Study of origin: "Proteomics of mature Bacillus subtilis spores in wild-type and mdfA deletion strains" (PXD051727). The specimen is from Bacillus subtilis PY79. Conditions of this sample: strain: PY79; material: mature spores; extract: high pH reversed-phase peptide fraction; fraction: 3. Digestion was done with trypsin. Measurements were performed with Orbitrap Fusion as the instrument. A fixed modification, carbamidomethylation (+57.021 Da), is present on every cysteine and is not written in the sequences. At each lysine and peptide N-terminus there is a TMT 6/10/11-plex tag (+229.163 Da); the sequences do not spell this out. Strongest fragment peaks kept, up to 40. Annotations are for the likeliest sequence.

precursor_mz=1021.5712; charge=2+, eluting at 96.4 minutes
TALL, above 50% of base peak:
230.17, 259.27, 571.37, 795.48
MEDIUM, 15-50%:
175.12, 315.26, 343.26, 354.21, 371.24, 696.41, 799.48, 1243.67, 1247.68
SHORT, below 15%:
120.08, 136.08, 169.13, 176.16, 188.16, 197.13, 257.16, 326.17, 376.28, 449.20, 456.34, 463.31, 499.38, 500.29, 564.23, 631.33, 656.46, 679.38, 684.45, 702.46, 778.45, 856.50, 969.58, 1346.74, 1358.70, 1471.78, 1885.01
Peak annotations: y1 (175.12), y3 (371.24), y4 (500.29), y6 (696.41), y7 (795.48), y11 (1243.67), y12 (1358.70), y13 (1471.78), b1 (343.26), b2 (456.34), b3 (571.37), b4 (684.45), b5 (799.48), b6 (856.50), b7 (969.58), b9 (1247.68), b10 (1346.74), y2-NH3 (257.16), y3-NH3 (354.21), y6-NH3 (679.38), y7-NH3 (778.45), a1 (315.26), a4 (656.46), int VP-CO (169.13), int VP (197.13), int PVE (326.17), int N(deam)GLY (449.20), immonium Y (136.08), whole tag (230.17)
Proposed peptides:
1. ILDIN(deam)GLYDVPVEPVR (99%)
Calculated monoisotopic mass: 2041.1298 Da; Matched intensity: 81%; Backbone bonds with an ion: 12 of 15; Protein: Putative membrane protease YugP (yugP, O05248); Protein positions: 46-61; Species: Bacillus subtilis; Order not shown by the fragments: Y8-D9, P11-V12, P14-V15